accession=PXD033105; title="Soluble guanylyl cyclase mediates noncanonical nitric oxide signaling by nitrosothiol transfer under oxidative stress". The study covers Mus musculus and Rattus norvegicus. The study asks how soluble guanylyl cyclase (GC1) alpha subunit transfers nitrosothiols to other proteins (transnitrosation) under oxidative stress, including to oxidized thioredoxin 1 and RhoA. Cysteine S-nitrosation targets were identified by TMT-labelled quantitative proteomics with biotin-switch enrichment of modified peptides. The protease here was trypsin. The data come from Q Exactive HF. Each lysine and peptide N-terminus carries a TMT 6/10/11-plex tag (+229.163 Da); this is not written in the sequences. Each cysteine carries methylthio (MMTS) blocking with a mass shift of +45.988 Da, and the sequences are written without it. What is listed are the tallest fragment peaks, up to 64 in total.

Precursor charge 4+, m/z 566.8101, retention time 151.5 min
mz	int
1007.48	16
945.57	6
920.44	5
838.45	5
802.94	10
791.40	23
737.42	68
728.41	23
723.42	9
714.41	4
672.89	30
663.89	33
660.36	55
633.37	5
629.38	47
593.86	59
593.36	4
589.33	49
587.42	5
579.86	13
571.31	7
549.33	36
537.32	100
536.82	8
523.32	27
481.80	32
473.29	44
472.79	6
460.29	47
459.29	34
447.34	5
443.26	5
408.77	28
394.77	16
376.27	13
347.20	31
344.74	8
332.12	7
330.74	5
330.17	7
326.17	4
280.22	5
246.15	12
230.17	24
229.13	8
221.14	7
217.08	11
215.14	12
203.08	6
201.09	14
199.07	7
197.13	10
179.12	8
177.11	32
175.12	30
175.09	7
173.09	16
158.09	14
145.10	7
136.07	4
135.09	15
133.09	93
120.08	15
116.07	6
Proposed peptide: KTQEQLASEMAELTAR - 99%
Mods: only the fixed ones; Elemental formula: C90[13C]8H168N24[15N]2O32S; Theoretical neutral mass: 2263.2248 Da; Error: -5.9 ppm; Share of listed intensity explained: 69%; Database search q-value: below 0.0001; Order taken from the database: none
Marked peaks:
TA-CO internal	145.10
y1-NH3	158.09
TA internal	173.09
MA-CO internal	175.09
y1	175.12
LT-H2O internal	197.13
SE-H2O internal	199.07
AE internal	201.09
MA internal	203.08
LT internal	215.14
SE internal	217.08
y2-NH3	229.13
intact tag	230.17
y2	246.15
y3-NH3	330.17
EMA internal	332.12
b2^2	344.74
y3	347.20
b3^2	408.77
y4-NH3	443.26
y4	460.29
b4^2	473.29
b5^2	537.32
y5-H2O	571.31
b1	587.42
y5	589.33
b6^2	593.86
b7^2	629.38
y6	660.36
b8-H2O^2	663.89
b8^2	672.89
b9-H2O^2	728.41
b9^2	737.42
y7	791.40
b10^2	802.94
b11^2	838.45
y8	920.44
b4	945.57
y9	1007.48